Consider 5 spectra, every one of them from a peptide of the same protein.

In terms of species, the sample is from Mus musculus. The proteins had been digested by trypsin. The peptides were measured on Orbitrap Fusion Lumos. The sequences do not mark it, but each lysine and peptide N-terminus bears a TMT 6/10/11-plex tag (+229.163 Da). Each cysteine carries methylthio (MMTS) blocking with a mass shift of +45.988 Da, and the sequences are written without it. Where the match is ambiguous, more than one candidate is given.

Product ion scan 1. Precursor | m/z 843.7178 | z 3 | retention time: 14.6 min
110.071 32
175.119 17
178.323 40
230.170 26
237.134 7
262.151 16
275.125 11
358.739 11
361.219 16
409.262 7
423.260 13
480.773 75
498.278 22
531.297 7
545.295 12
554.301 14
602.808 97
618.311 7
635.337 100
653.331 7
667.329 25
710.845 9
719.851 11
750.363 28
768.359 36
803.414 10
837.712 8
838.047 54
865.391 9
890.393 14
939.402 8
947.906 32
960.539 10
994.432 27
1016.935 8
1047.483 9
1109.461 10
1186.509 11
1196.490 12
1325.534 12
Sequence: KEEDEDESDEDDHHVSR
Conf.: 0.99
Next best: -
Ion assignments: 110.071 -> imm H | 175.119 -> y1 | 230.170 -> cleaved tag | 237.134 -> int HV | 262.151 -> y2 | 275.125 -> int HH | 358.739 -> b2^2+ | 361.219 -> y3 | 423.260 -> b3^2+ | 480.773 -> b4^2+ | 498.278 -> y4 | 545.295 -> b5^2+ | 602.808 -> b6^2+ | 618.311 -> y5-17 | 635.337 -> y5 | 667.329 -> b7^2+ | 710.845 -> b8^2+ | 750.363 -> y6 | 768.359 -> b9^2+ | 837.712 -> p-18^3+ | 838.047 -> p-17^3+ | 865.391 -> y7 | 890.393 -> b11^2+ | 939.402 -> b12-17^2+ | 947.906 -> b12^2+ | 960.539 -> b4 | 994.432 -> y8 | 1109.461 -> y9 | 1196.490 -> y10 | 1325.534 -> y11

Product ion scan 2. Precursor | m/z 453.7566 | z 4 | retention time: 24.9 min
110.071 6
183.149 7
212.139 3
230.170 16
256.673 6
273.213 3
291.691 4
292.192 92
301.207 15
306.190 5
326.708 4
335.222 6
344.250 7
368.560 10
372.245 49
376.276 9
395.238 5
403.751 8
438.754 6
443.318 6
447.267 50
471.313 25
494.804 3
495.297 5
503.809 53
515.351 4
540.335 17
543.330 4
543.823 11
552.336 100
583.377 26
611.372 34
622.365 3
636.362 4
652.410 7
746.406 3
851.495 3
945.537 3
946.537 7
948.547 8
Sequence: AAVS(ph)APLSHHRK
Conf.: 0.99
Next best: -
Ion assignments: 110.071 -> imm H | 230.170 -> cleaved tag | 273.213 -> a1 | 301.207 -> b1 | 326.708 -> y3-17^2+ | 335.222 -> y3^2+ | 344.250 -> a2 | 368.560 -> y7^3+ | 372.245 -> b2 | 376.276 -> y1 | 395.238 -> y4-17^2+ | 403.751 -> y4^2+ | 438.754 -> y5-17^2+ | 443.318 -> a3 | 447.267 -> y5^2+ | 471.313 -> b3 | 494.804 -> y6-18^2+ | 495.297 -> y6-17^2+ | 503.809 -> y6^2+ | 515.351 -> y2-17 | 540.335 -> b4-98 | 543.330 -> y7-18^2+ | 543.823 -> y7-17^2+ | 552.336 -> y7^2+ | 611.372 -> b5-98 | 622.365 -> y9-98^2+ | 652.410 -> y3-17

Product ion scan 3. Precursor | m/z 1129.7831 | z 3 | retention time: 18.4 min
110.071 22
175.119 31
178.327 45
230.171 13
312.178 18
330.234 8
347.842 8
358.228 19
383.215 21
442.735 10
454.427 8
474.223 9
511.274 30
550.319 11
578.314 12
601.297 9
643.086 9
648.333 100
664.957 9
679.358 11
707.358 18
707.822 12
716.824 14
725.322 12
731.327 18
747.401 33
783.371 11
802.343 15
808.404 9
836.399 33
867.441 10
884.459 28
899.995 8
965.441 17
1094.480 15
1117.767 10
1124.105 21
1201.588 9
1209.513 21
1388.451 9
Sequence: QGYEEEEDDDDDDGDDDSTEHVHQAHR
Conf.: 0.99
Next best: -
Ion assignments: 110.071 -> imm H | 175.119 -> y1 | 230.171 -> cleaved tag | 312.178 -> y2 | 330.234 -> a1 | 358.228 -> b1 | 383.215 -> y3 | 442.735 -> y7^2+ | 474.223 -> int HQAH | 511.274 -> y4 | 550.319 -> a3 | 578.314 -> b3 | 601.297 -> y10^2+ | 648.333 -> y5 | 679.358 -> a4 | 707.358 -> b4 | 747.401 -> y6 | 802.343 -> y14^2+ | 808.404 -> a5 | 836.399 -> b5 | 867.441 -> y7-17 | 884.459 -> y7 | 965.441 -> b6 | 1094.480 -> b7 | 1124.105 -> p-17^3+ | 1201.588 -> y10 | 1209.513 -> b8

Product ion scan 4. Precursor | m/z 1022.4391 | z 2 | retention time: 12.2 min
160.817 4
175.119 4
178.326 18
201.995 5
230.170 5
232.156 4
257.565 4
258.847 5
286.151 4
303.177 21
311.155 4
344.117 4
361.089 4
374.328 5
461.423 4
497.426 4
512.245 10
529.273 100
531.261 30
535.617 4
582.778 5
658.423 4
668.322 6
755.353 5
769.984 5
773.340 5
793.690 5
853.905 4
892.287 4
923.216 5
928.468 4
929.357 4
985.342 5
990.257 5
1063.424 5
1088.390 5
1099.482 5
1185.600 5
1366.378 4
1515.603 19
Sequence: EGDHSSQEGDEDPEQR
Conf.: 0.99
Next best: -
Ion assignments: 175.119 -> y1 | 230.170 -> cleaved tag | 286.151 -> y2-17 | 303.177 -> y2 | 512.245 -> y4-17 | 529.273 -> y4 | 531.261 -> b3 | 668.322 -> b4 | 755.353 -> b5 | 773.340 -> y6 | 1099.482 -> b8 | 1515.603 -> b12

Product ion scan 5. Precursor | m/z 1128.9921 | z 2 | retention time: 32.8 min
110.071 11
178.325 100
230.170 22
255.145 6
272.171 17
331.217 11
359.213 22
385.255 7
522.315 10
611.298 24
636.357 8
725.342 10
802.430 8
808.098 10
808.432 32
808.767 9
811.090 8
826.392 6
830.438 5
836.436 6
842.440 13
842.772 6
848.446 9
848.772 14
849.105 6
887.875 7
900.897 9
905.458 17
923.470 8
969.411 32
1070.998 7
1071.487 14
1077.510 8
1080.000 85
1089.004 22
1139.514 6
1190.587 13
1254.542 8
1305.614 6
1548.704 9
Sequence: EHDNEDLGDS(ph)AENHLPR
Conf.: 0.99
Next best: -
Ion assignments: 110.071 -> imm H | 230.170 -> cleaved tag | 255.145 -> y2-17 | 272.171 -> y2 | 331.217 -> a1 | 359.213 -> b1 | 385.255 -> y3 | 522.315 -> y4 | 611.298 -> b3 | 636.357 -> y5 | 725.342 -> b4 | 836.436 -> y7 | 887.875 -> b14-98^2+ | 900.897 -> y16-98^2+ | 905.458 -> y8-98 | 969.411 -> b6 | 1077.510 -> y10-98 | 1080.000 -> p-98^2+ | 1139.514 -> b8 | 1190.587 -> y11-98 | 1254.542 -> b9 | 1305.614 -> y12-98 | 1548.704 -> y14-98

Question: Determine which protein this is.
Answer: Histidine-rich calcium-binding protein (Hrc, Q9WVE4).

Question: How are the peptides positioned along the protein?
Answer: EHDNEDLGDSAENHLPR (120-136), KEEDEDESDEDDHHVSR (317-333), QGYEEEEDDDDDDGDDDSTEHVHQAHR (337-363), EGDHSSQEGDEDPEQR (523-538), AAVSAPLSHHRK (588-599).

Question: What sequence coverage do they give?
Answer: The coverage comes to 89 of 738 residues, or 12%.